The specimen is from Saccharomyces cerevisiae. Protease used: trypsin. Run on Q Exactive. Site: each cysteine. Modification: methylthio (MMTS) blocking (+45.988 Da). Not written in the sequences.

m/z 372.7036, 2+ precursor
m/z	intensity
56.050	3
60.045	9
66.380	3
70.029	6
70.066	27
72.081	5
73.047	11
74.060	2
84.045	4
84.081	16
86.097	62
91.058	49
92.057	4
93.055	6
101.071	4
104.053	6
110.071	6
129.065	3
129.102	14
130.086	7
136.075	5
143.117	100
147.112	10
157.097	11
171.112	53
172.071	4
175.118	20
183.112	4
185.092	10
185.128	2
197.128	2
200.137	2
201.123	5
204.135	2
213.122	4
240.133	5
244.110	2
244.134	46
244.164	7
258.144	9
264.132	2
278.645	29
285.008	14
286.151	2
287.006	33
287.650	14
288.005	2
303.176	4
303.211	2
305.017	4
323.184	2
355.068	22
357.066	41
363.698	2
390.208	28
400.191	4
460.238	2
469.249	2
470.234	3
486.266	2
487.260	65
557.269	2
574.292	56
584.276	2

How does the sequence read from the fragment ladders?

The precursor, m/z 372.7036 with charge state 2+, has neutral mass 743.393 Da.

For the y series, read from the C-terminus and start from water plus a proton (19.018):
y1 175.118: +156.100 = R
y2 303.176: +128.058 = Q
y3 390.208: +87.032 = S
y4 487.260: +97.052 = P
y5 574.292: +87.032 = S
Remaining mass between the last y ion and MH+: 170.11 = tentatively A + V, or G + L/I, order unknown

b series, read from the N-terminus, beginning at a proton (1.007):
b2 171.112: +170.105 = tentatively A + V, or G + L/I, order unknown
b3 258.144: +87.032 = S

That gives [170.105]SPSQR; these steps do not settle the rest.

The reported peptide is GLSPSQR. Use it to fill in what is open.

170.105: GL, 170.106 by calculation
The whole peptide comes to 743.393 Da, against 743.393 measured.

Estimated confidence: 0.99
Peak annotations:
143.117 → a2+
487.260 → y4+
86.097 → immonium L/I
574.292 → y5+
171.112 → b2+
244.134 → y4++
278.645 → y5-H2O++
390.208 → y3+
70.066 → immonium P
175.118 → y1+
287.650 → y5++
157.097 → int(SP-CO)
185.092 → int(SP)
258.144 → b3+
60.045 → immonium S
240.133 → b3-H2O+
201.123 → int(LS)
303.176 → y2+
183.112 → int(LS-H2O)
101.071 → immonium Q
84.045 → immonium Q-NH3
470.234 → y4-NH3+
557.269 → y5-NH3+
469.249 → y4-H2O+
286.151 → y2-NH3+
363.698 → parent-H2O++